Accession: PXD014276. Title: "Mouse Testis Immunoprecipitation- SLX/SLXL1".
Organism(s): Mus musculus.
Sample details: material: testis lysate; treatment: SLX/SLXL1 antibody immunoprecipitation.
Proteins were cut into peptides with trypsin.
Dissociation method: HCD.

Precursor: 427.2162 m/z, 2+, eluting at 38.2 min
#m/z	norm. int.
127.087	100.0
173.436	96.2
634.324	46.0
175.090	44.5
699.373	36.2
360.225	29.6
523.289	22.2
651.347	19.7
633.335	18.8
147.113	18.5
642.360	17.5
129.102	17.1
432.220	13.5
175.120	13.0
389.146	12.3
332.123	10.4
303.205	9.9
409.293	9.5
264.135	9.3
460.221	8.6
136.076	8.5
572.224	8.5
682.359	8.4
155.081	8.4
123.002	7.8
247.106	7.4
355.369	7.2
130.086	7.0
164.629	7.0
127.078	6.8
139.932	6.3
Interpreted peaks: 129.102 y1-H2O+, 130.086 y1-NH3+, 136.076 imm. Y, 147.113 y1+, 175.090 a2+, 303.205 y3+, 360.225 y4+, 523.289 y5+, 634.324 y6-NH3+, 651.347 y6+
First choice: AMQYGGVK, 0.99
Precursor mass error: +1.7 ppm; Bonds covered: 5 of 7; Protein: Disintegrin and metalloproteinase domain-containing protein 32 (Adam32, Q8K410); Residues: 351-358; Organism: Mus musculus; Neutral mass: 852.418 Da; Stretches of unproven order: A1-M2, G6-V7